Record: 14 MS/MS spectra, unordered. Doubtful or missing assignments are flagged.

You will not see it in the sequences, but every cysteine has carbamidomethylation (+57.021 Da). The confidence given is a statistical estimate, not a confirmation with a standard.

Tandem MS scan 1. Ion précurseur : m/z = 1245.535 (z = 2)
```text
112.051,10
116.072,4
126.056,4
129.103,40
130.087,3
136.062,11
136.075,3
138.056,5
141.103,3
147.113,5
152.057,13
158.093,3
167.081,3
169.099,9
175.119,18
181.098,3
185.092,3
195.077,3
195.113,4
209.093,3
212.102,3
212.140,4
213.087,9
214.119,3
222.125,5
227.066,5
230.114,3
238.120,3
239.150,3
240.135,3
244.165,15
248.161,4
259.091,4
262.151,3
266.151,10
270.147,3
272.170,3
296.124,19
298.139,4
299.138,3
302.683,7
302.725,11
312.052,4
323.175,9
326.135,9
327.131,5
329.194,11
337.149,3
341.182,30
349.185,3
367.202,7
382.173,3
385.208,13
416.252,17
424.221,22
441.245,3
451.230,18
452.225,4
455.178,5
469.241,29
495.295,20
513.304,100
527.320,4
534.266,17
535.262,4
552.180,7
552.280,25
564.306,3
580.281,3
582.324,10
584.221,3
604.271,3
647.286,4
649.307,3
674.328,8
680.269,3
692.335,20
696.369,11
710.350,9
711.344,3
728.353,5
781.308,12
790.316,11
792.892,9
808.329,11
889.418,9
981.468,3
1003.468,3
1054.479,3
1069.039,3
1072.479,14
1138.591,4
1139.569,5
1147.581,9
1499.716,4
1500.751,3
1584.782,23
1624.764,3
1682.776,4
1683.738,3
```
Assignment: AST(+79.97)PDKQPPSSFMLENS(+79.97)PPATK
Posterior probability: 0.50
Next best: AS(+79.97)TPDKQPPSSFMLENS(+79.97)PPATK (0.35)
Same sequence; the site is what is uncertain.
Source protein: Actin-interacting protein (bud6, Q7RVZ1) | Precursor neutral mass: 2489.055 Da
Fragment ions, assuming the first: 147.11 y1; 248.16 y2; 416.25 y4; 513.30 y5; 1682.78 y15; 552.18 b5; 680.27 b6; 808.33 b7; 129.10 y1-H2O; 130.09 y1-NH3; 495.30 y5-H2O; 582.32 y6-H3PO4; 696.37 y7-H3PO4; 1584.78 y15-H3PO4; 792.89 y15-H3PO4^2; 710.35 b7-H3PO4; 790.32 b7-H2O; 266.15 PPA internal; 270.15 PAT internal; 323.18 QPP internal; 341.18 PDK internal; 367.20 PPAT internal; 469.24 PDKQ internal; 647.29 PPSSFM internal

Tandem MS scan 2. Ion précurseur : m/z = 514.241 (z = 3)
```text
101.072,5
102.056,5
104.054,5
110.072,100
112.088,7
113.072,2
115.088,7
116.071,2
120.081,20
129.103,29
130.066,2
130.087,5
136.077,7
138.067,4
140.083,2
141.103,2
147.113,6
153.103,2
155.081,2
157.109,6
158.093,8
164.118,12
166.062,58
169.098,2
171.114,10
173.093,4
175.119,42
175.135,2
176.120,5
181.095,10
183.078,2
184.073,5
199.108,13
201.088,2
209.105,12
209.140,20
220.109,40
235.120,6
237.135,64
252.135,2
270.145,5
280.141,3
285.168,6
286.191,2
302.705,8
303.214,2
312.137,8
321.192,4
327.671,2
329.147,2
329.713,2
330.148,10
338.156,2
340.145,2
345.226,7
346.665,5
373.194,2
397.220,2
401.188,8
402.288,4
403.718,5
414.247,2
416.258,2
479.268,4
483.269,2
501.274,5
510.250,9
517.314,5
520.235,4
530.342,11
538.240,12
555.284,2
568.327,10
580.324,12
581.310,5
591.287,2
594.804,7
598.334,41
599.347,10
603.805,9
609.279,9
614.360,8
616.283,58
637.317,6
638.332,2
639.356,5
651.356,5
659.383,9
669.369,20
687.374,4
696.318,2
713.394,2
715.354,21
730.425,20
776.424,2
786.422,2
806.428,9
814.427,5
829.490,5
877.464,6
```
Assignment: VHPTMAHAPSS(+79.97)GLR
Posterior probability: 0.60
Next best: VHPTMAHAPS(+79.97)SGLR (0.40)
Same sequence; the site is what is uncertain.
Source protein: Erythromycin esterase (NCU00222, U9W362) | Precursor neutral mass: 1539.701 Da
Fragment ions, assuming the first: 175.12 y1; 345.23 y3; 696.32 y6; 237.14 b2; 637.32 b6; 157.11 y1-H2O; 158.09 y1-NH3; 414.25 y4-H3PO4; 501.27 y5-H3PO4; 598.33 y6-H3PO4; 340.15 y6-NH3^2; 669.37 y7-H3PO4; 806.43 y8-H3PO4; 403.72 y8-H3PO4^2; 877.46 y9-H3PO4; 555.28 y11-H3PO4^2; 603.81 y12-H3PO4^2; 209.14 a2; 280.14 AHA internal; 312.14 PTM-H2O internal; 330.15 PTM internal; 401.19 PTMA internal; 104.05 M immonium; 110.07 H immonium; 112.09 R-NH3 immonium; 176.12 y1 13C

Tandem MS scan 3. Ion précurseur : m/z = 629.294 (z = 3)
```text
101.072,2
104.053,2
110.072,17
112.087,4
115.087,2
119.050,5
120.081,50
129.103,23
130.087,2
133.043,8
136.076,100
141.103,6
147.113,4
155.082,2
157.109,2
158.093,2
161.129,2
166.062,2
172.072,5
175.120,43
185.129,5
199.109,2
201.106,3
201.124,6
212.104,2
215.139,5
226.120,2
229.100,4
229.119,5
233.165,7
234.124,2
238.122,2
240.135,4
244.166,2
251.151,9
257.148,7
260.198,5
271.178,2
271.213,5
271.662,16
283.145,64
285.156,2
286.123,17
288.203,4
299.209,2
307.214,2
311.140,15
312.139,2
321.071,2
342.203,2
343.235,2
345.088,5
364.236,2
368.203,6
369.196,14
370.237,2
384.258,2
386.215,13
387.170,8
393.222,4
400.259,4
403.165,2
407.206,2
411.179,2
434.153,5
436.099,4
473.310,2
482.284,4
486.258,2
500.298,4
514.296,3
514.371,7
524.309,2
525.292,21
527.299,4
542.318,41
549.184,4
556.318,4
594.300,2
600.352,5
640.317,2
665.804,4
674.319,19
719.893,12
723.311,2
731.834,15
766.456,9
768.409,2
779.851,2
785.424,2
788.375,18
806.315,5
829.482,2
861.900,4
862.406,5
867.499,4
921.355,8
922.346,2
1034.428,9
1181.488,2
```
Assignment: YFIDCCLEKDPNRR
Posterior probability: 0.99
Next best: none
Source protein: MAP kinase kinase (mek-1, Q7RYZ6) | Precursor neutral mass: 1884.860 Da
Fragment ions: 175.12 y1; 542.32 y4; 271.66 y4^2; 393.22 y6^2; 514.30 y8^2; 594.30 y9^2; 674.32 y10^2; 731.83 y11^2; 788.38 y12^2; 861.90 y13^2; 311.14 b2; 157.11 y1-H2O; 158.09 y1-NH3; 524.31 y4-H2O; 525.29 y4-NH3; 640.32 y5-NH3; 768.41 y6-NH3; 665.80 y10-NH3^2; 723.31 y11-NH3^2; 779.85 y12-NH3^2; 283.15 a2; 201.12 ID-CO internal; 212.10 PN internal; 229.12 ID internal; 321.07 CC internal; 368.20 PNR internal; 403.17 CLE internal; 434.15 CCL internal; 436.10 DCC internal; 486.26 LEKD internal; 549.18 IDCC internal; 112.09 R-NH3 immonium; 120.08 F immonium; 133.04 C(cam) immonium; 136.08 Y immonium; 862.41 y13^2 13C

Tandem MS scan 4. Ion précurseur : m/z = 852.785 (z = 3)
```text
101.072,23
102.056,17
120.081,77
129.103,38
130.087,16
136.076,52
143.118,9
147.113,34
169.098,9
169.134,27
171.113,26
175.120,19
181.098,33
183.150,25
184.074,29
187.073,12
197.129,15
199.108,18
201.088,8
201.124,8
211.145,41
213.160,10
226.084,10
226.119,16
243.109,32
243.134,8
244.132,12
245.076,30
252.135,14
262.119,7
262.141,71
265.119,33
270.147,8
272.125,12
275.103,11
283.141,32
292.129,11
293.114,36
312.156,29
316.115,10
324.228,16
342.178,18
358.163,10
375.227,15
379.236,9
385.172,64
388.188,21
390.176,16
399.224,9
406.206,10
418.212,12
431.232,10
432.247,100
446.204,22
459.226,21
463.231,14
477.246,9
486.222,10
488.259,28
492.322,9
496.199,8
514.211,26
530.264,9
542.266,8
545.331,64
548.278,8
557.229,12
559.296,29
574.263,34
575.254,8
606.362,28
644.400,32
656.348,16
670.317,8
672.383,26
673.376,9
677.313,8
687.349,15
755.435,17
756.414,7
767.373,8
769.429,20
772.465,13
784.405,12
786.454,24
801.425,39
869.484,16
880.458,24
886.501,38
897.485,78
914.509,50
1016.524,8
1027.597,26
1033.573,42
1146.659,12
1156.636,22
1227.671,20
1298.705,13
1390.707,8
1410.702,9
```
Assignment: LPLPANYQPTADELFNQVLGLDK
Posterior probability: 0.99
Next best: none
Source protein: Pyruvate dehydrogenase X component (NCU00050, Q7RWS2) | Precursor neutral mass: 2555.333 Da
Fragment ions: 147.11 y1; 262.14 y2; 375.23 y3; 432.25 y4; 545.33 y5; 644.40 y6; 772.47 y7; 886.50 y8; 1033.57 y9; 1146.66 y10; 1390.71 y12; 211.15 b2; 324.23 b3; 492.32 b5; 606.36 b6; 769.43 b7; 897.49 b8; 1410.70 b13; 129.10 y1-H2O; 130.09 y1-NH3; 244.13 y2-H2O; 755.44 y7-NH3; 869.48 y8-NH3; 687.35 y12-NH3^2; 880.46 b8-NH3; 183.15 a2; 143.12 LG-CO internal; 169.10 PA internal; 171.11 LG internal; 181.10 PT-H2O internal; 187.07 AD internal; 199.11 PT internal; 213.16 VL internal; 226.12 QP internal; 243.11 NQ internal; 243.13 EL internal; 245.08 DE internal; 252.14 PTA-H2O internal; 262.12 FN internal; 270.15 PTA internal; 283.14 PAN internal; 292.13 YQ internal; 316.12 ADE internal; 342.18 NQV internal; 358.16 DEL internal; 379.24 PLPA internal; 385.17 PTAD internal; 390.18 FNQ internal; 399.22 LGLD internal; 446.20 PANY internal; 574.26 PANYQ internal; 101.07 Q immonium; 102.06 E immonium; 120.08 F immonium; 136.08 Y immonium

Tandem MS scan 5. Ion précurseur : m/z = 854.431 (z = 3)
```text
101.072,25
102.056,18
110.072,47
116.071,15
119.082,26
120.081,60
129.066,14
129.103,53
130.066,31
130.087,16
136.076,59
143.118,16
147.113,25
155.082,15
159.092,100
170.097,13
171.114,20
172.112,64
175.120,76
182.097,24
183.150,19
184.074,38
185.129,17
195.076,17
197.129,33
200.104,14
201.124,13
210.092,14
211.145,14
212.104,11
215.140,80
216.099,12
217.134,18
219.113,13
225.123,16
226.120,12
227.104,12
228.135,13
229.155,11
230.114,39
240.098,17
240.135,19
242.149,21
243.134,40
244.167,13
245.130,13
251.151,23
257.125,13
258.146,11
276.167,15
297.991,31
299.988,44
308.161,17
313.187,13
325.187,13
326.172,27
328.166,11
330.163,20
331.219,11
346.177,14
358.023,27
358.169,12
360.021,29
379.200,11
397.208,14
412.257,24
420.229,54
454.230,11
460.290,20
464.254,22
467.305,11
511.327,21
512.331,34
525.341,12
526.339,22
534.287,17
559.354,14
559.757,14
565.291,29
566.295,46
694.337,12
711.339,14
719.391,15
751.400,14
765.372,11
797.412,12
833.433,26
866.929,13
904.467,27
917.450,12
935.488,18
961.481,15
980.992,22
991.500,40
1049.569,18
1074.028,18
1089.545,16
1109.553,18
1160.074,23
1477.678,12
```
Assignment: EITAWLDRVENGWSANCVAITR
Posterior probability: 0.90
Next best: none
Source protein: methionine--tRNA ligase (NCU07451, Q7SF04) | Precursor neutral mass: 2560.271 Da
Fragment ions: 175.12 y1; 276.17 y2; 460.29 y4; 559.35 y5; 719.39 y6; 833.43 y7; 904.47 y8; 991.50 y9; 1477.68 y13; 866.93 y15^2; 980.99 y17^2; 1074.03 y18^2; 1109.55 y19^2; 1160.07 y20^2; 243.13 b2; 225.12 b2-H2O; 326.17 b3-H2O; 397.21 b4-H2O; 534.29 b9-NH3^2; 102.06 a1; 215.14 a2; 159.09 W immonium

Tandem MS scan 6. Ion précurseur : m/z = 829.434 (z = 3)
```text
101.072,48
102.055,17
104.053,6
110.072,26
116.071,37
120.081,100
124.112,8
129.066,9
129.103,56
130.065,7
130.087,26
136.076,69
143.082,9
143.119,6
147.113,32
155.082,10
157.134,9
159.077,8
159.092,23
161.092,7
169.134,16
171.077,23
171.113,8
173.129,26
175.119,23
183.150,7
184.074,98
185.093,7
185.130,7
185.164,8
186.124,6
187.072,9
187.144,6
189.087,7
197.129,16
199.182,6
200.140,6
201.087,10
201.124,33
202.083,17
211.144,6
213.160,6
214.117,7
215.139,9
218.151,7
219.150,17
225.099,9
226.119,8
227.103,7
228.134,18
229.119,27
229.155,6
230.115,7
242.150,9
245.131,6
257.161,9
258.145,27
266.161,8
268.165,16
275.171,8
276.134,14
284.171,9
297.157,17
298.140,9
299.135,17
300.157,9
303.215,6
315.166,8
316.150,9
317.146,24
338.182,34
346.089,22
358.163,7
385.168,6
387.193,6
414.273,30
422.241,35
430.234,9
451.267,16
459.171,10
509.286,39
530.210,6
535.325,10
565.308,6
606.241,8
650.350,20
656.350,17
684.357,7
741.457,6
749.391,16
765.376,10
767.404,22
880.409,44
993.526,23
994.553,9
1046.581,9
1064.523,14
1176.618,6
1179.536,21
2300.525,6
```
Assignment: STQLISHIINSLDAIDDDLFQK
Posterior probability: 0.99
Next best: none
Source protein: Nuclear condensin complex subunit 3 (NCU06216, Q7SBA7) | Precursor neutral mass: 2485.280 Da
Fragment ions: 147.11 y1; 275.17 y2; 422.24 y3; 535.33 y4; 268.17 y4^2; 650.35 y5; 765.38 y6; 880.41 y7; 1064.52 y9; 189.09 b2; 317.15 b3; 430.23 b4; 767.40 b7; 129.10 y1-H2O; 130.09 y1-NH3; 257.16 y2-H2O; 258.15 y2-NH3; 171.08 b2-H2O; 299.14 b3-H2O; 749.39 b7-H2O; 161.09 a2; 297.16 INS-H2O internal; 298.14 SLD-H2O internal; 300.16 LDA internal; 315.17 INS internal; 316.15 SLD internal; 338.18 ISH internal; 346.09 DDD internal; 451.27 LISH internal; 459.17 IDDD internal; 101.07 Q immonium; 110.07 H immonium; 120.08 F immonium

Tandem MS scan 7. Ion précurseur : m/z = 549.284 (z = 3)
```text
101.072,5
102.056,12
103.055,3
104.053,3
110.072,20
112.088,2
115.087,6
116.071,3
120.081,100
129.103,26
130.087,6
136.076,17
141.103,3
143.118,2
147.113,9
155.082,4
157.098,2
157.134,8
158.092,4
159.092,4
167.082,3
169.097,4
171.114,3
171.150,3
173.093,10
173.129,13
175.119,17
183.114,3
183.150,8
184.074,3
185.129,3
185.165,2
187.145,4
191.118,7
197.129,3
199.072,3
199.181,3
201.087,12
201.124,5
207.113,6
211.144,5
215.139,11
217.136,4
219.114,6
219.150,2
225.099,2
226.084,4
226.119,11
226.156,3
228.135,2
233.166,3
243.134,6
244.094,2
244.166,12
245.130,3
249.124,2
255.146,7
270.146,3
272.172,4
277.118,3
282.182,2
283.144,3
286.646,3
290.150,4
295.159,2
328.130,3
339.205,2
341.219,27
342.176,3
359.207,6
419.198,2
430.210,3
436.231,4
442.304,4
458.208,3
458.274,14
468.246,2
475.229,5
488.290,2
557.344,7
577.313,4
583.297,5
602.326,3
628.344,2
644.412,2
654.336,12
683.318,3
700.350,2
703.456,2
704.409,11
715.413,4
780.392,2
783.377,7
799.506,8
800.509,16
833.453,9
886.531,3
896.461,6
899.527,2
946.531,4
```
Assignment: TKAPSFSFEYFPPK
Posterior probability: 0.85
Next best: something unlisted (0.15)
Source protein: Methylenetetrahydrofolate reductase 1 (NCU07690, Q7S830) | Precursor neutral mass: 1644.830 Da
Fragment ions: 147.11 y1; 244.17 y2; 341.22 y3; 171.11 y3^2; 488.29 y4; 780.39 y6; 129.10 y1-H2O; 130.09 y1-NH3; 226.16 y2-H2O; 468.25 b5-NH3; 102.06 E immonium; 120.08 F immonium; 136.08 Y immonium

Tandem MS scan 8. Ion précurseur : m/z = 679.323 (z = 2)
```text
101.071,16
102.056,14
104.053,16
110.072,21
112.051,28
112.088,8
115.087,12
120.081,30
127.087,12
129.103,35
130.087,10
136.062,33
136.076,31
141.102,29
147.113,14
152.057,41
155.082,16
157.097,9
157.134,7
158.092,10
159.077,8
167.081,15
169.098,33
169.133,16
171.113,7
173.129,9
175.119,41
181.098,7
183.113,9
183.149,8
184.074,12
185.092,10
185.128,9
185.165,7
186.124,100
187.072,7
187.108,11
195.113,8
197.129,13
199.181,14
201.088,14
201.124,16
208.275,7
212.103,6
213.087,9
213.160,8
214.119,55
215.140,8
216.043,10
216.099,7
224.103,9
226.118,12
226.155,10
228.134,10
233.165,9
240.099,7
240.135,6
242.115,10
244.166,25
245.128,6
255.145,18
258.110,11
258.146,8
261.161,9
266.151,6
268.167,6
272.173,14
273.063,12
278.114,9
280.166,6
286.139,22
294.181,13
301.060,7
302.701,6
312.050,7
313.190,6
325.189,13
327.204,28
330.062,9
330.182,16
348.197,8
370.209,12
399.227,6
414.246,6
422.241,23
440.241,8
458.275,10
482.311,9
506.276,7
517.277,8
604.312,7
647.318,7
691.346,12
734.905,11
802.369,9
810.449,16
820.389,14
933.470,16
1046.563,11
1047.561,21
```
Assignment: NVLIESSFGS(+79.97)PK
Posterior probability: 0.98
Next best: none
Source protein: Heat shock protein 60 (hsp60, Q1K566) | Precursor neutral mass: 1356.631 Da
Fragment ions: 147.11 y1; 244.17 y2; 214.12 b2; 327.20 b3; 129.10 y1-H2O; 130.09 y1-NH3; 226.16 y2-H2O; 313.19 y3-H3PO4; 370.21 y4-H3PO4; 517.28 y5-H3PO4; 604.31 y6-H3PO4; 691.35 y7-H3PO4; 820.39 y8-H3PO4; 933.47 y9-H3PO4; 1046.56 y10-H3PO4; 186.12 a2; 102.06 E immonium; 120.08 F immonium

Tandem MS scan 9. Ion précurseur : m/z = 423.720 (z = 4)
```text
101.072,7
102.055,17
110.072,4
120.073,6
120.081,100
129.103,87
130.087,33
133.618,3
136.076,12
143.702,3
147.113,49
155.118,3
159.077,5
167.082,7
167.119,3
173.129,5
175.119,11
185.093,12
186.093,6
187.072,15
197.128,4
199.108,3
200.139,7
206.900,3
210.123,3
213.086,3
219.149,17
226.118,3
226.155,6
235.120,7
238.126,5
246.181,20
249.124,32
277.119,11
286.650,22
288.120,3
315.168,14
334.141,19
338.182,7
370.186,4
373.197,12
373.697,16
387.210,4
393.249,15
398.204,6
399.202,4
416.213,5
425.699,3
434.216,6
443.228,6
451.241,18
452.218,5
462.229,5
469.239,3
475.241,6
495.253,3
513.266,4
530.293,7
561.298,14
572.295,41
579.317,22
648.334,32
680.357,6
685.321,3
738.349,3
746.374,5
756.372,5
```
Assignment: KADTPKDQQTGEFVK
Posterior probability: 0.99
Next best: none
Source protein: 60S ribosomal protein L13 (un-25, Q7S709) | Precursor neutral mass: 1690.851 Da
Fragment ions: 147.11 y1; 246.18 y2; 393.25 y3; 197.13 y3^2; 579.32 y5; 680.36 y6; 200.14 b2; 315.17 b3; 416.21 b4; 513.27 b5; 129.10 y1-H2O; 130.09 y1-NH3; 561.30 y5-H2O; 738.35 y13-NH3^2; 398.20 b4-H2O; 495.25 b5-H2O; 370.19 b7-NH3^2; 434.22 b8-NH3^2; 288.12 ADT internal; 334.14 GEF internal; 469.24 PKDQ internal; 101.07 Q immonium; 102.06 E immonium; 120.08 F immonium

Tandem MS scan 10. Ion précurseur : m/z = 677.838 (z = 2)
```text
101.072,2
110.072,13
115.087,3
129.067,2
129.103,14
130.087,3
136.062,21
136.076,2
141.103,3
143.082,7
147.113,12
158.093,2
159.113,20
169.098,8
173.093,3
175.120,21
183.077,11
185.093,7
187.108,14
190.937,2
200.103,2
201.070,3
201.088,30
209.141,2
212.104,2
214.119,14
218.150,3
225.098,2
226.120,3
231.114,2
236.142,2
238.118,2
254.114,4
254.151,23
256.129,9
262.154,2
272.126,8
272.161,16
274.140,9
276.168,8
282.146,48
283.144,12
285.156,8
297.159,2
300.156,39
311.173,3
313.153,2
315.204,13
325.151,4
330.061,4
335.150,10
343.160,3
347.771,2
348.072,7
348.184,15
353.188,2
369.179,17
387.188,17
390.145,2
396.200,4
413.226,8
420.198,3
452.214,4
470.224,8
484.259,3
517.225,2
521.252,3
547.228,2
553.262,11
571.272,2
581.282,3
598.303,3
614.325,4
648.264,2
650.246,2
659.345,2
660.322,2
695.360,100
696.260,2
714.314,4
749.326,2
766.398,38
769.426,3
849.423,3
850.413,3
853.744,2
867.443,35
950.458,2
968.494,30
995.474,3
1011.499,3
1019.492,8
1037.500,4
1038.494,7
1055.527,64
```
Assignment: (+42.01)-ASVSTTAPNAHTR
Posterior probability: 0.99
Next best: none
Source protein: CRO1 protein (NCU06821, F5HH14) | Precursor neutral mass: 1353.661 Da
Fragment ions: 175.12 y1; 276.17 y2; 413.23 y3; 484.26 y4; 598.30 y5; 695.36 y6; 348.18 y6^2; 766.40 y7; 867.44 y8; 968.49 y9; 1055.53 y10; 201.09 b2; 300.16 b3; 387.19 b4; 660.32 b7; 158.09 y1-NH3; 396.20 y3-NH3; 581.28 y5-NH3; 850.41 y8-NH3; 1038.49 y10-NH3; 183.08 b2-H2O; 282.15 b3-H2O; 369.18 b4-H2O; 470.22 b5-H2O; 571.27 b6-H2O; 173.09 a2; 272.16 a3; 141.10 AP-CO internal; 159.11 SV-CO internal; 169.10 AP internal; 187.11 SV internal; 212.10 PN internal; 256.13 SVS-H2O internal; 274.14 SVS internal; 420.20 PNAH internal; 521.25 PNAHT internal; 110.07 H immonium

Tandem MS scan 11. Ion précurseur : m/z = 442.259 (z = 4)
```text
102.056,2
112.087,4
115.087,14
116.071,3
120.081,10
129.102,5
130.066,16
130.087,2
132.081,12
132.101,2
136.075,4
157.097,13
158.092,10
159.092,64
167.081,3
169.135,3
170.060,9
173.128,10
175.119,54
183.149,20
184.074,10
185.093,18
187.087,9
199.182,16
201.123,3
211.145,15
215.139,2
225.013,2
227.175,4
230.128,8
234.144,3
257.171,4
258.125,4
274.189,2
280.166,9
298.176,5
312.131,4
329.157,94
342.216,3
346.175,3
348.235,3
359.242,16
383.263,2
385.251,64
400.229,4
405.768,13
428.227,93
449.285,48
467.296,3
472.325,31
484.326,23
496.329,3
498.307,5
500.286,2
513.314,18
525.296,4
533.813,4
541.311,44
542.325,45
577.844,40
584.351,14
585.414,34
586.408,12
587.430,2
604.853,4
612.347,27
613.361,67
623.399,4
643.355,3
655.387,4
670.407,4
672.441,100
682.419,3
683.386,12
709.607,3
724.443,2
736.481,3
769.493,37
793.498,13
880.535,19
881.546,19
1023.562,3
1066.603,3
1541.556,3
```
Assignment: RGDVLAAWSGLRPLVR
Posterior probability: 0.99
Next best: none
Source protein: glycerol-3-phosphate dehydrogenase (NCU05454, F5HHQ6) | Precursor neutral mass: 1765.007 Da
Fragment ions: 175.12 y1; 274.19 y2; 484.33 y4; 405.77 y7^2; 449.29 y8^2; 542.33 y9^2; 577.84 y10^2; 613.36 y11^2; 329.16 b3; 428.23 b4; 541.31 b5; 612.35 b6; 683.39 b7; 158.09 y1-NH3; 467.30 y4-NH3; 623.40 y5-NH3; 736.48 y6-NH3; 793.50 y7-NH3; 880.54 y8-NH3; 1066.60 y9-NH3; 533.81 y9-NH3^2; 604.85 y11-NH3^2; 312.13 b3-NH3; 400.23 a4; 513.31 a5; 584.35 a6; 655.39 a7; 183.15 PL-CO internal; 211.15 PL internal; 230.13 AW-CO internal; 258.13 AW internal; 112.09 R-NH3 immonium; 159.09 W immonium; 881.55 y8-NH3 13C

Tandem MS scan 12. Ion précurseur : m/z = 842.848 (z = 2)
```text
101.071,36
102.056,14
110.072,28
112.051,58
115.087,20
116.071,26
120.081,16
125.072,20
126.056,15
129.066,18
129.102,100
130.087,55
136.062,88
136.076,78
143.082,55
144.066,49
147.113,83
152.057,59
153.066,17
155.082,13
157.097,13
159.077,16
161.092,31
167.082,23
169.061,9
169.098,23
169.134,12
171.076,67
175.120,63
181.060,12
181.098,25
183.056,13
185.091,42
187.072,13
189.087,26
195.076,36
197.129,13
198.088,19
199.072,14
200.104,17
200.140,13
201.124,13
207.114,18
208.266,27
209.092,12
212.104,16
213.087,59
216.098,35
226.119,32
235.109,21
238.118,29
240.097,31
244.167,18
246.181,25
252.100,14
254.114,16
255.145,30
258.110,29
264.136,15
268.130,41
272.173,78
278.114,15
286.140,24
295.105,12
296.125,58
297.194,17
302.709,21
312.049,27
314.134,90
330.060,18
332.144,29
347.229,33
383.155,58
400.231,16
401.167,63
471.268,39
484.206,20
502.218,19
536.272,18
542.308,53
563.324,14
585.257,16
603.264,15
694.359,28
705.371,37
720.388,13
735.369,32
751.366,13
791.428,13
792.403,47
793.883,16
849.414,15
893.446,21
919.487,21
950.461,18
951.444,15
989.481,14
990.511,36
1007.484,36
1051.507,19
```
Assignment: S(+79.97)SSS(+79.97)SVAGAAALAGSSSK
Posterior probability: 0.25
Next best: S(+79.97)SS(+79.97)SSVAGAAALAGSSSK (0.15); S(+79.97)S(+79.97)SSSVAGAAALAGSSSK (0.15); S(+79.97)SSSS(+79.97)VAGAAALAGSSSK (0.10); something unlisted (0.35)
Same sequence; the site is what is uncertain.
Precursor neutral mass: 1683.681 Da
Fragment ions, assuming the first: 147.11 y1; 536.27 y6; 720.39 y8; 791.43 y9; 919.49 y11; 990.51 y12; 129.10 y1-H2O; 130.09 y1-NH3

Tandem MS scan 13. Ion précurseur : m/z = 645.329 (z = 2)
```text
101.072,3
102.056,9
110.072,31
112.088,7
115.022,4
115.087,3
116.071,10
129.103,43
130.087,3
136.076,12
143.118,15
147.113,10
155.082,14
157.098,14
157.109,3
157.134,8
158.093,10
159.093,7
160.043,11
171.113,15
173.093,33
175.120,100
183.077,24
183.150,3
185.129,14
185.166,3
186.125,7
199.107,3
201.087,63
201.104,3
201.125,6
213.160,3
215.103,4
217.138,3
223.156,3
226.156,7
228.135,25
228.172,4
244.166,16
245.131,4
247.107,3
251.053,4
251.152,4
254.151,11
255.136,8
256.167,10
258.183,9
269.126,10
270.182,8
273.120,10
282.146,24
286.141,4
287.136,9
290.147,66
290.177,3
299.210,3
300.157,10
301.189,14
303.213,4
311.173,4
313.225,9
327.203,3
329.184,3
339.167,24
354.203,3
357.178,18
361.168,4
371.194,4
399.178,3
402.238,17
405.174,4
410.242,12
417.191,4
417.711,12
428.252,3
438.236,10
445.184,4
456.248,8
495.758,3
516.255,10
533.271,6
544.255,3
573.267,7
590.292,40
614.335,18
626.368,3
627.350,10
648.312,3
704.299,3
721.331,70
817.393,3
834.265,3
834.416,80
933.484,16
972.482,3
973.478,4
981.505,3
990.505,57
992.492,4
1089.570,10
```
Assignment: EAVGVIMGKDDR
Posterior probability: 0.99
Next best: none
Source protein: Phospho-2-dehydro-3-deoxyheptonate aldolase (aro-6, Q7S715) | Precursor neutral mass: 1288.643 Da
Fragment ions: 175.12 y1; 290.15 y2; 405.17 y3; 533.27 y4; 590.29 y5; 721.33 y6; 361.17 y6^2; 834.42 y7; 417.71 y7^2; 933.48 y8; 990.51 y9; 495.76 y9^2; 1089.57 y10; 201.09 b2; 300.16 b3; 357.18 b4; 456.25 b5; 157.11 y1-H2O; 158.09 y1-NH3; 273.12 y2-NH3; 573.27 y5-NH3; 704.30 y6-NH3; 817.39 y7-NH3; 973.48 y9-NH3; 183.08 b2-H2O; 282.15 b3-H2O; 339.17 b4-H2O; 438.24 b5-H2O; 102.06 a1; 173.09 a2; 329.18 a4; 428.25 a5; 129.10 VG-CO internal; 143.12 AV-CO internal; 157.10 VG internal; 171.11 AV internal; 185.17 VI-CO internal; 186.13 GK internal; 213.16 VI internal; 217.14 IM-CO internal; 228.14 AVG internal; 245.13 IM internal; 256.17 VGV internal; 270.18 GVI internal; 327.20 AVGV internal; 112.09 R-NH3 immonium

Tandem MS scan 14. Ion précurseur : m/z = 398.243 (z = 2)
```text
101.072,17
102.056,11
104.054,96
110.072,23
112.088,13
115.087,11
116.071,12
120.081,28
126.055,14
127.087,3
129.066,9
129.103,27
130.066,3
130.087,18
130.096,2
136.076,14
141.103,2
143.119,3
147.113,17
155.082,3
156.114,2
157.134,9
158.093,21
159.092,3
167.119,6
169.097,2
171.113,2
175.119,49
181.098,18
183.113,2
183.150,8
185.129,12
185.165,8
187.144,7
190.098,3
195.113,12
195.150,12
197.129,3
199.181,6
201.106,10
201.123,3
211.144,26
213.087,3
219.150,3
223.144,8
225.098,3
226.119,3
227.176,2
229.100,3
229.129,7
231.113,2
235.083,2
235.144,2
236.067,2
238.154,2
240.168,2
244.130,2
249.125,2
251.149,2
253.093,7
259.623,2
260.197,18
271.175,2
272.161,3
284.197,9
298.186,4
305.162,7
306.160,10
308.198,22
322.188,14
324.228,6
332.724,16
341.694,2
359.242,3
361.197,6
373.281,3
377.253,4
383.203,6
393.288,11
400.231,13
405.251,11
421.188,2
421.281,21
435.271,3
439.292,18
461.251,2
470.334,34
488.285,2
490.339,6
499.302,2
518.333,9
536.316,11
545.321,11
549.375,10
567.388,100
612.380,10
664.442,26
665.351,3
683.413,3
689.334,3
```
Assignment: MPPPIIK
Posterior probability: 0.99
Next best: none
Source protein: fumarate hydratase (tca-14, Q7S3Z6) | Precursor neutral mass: 794.471 Da
Fragment ions: 147.11 y1; 260.20 y2; 373.28 y3; 470.33 y4; 567.39 y5; 284.20 y5^2; 664.44 y6; 332.72 y6^2; 229.10 b2; 129.10 y1-H2O; 130.09 y1-NH3; 201.11 a2; 308.20 PPI internal; 324.23 PII internal; 405.25 PPPI internal; 421.28 PPII internal; 518.33 PPPII internal; 104.05 M immonium

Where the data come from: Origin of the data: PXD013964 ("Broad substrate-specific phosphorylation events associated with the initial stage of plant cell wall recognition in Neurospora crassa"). Species sampled: Neurospora crassa. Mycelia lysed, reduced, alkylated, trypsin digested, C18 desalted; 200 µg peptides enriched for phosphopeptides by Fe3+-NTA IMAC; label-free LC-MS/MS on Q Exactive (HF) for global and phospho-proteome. The protease here was trypsin.